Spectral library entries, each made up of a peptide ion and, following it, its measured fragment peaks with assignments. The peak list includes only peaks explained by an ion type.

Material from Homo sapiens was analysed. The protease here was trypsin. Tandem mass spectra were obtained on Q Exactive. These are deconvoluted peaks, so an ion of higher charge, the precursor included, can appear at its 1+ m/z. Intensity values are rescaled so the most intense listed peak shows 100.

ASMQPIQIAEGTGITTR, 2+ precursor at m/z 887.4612
175.118 ... 2 (y1)
183.148 ... 5 (internal-PI-CO)
211.144 ... 1 (internal-PI)
260.105 ... 11 (internal-MQ)
272.105 ... 10 (b3-H2O)
339.201 ... 9 (internal-QPI)
377.215 ... 1 (y3)
418.175 ... 6 (b4)
452.286 ... 2 (internal-PIQI)
515.235 ... 1 (b5)
628.313 ... 2 (b6)
648.370 ... 2 (y6)
705.385 ... 13 (y7)
733.898 ... 4 (y14-H2O++)
834.429 ... 10 (y8)
869.449 ... 1 (b8)
905.465 ... 30 (y9)
1018.550 ... 22 (y10)
1129.577 ... 2 (y11-NH3)
1146.598 ... 15 (y11)
1259.691 ... 9 (y12)
1356.744 ... 100 (y13)
Probability: 0.99

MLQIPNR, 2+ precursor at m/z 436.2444
175.119 ... 16 (y1)
183.148 ... 11 (internal-IP-CO)
211.144 ... 3 (internal-IP)
214.155 ... 7 (internal-LQ-CO)
217.136 ... 73 (a2)
242.149 ... 15 (internal-LQ)
245.131 ... 10 (b2)
272.133 ... 2 (y2-NH3)
289.161 ... 2 (y2)
369.188 ... 14 (y3-NH3)
373.190 ... 15 (b3)
386.214 ... 71 (y3)
499.295 ... 58 (y4)
610.333 ... 17 (y5-NH3)
627.355 ... 100 (y5)
740.442 ... 23 (y6)
Probability: 0.99

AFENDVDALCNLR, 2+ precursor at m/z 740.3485
175.118 ... 4 (y1)
191.117 ... 48 (a2)
219.112 ... 30 (b2)
226.081 ... 4 (internal-EN-H2O)
228.133 ... 5 (internal-NL)
244.092 ... 4 (internal-EN)
277.117 ... 9 (internal-FE)
359.119 ... 5 (internal-END)
402.246 ... 7 (y3)
505.256 ... 26 (y4)
618.339 ... 19 (y5)
659.267 ... 7 (b6-NH3)
689.377 ... 29 (y6)
804.399 ... 100 (y7)
903.466 ... 44 (y8)
1018.499 ... 24 (y9)
1132.534 ... 42 (y10)
1243.573 ... 8 (y11-H2O)
1261.579 ... 36 (y11)
Probability: 0.99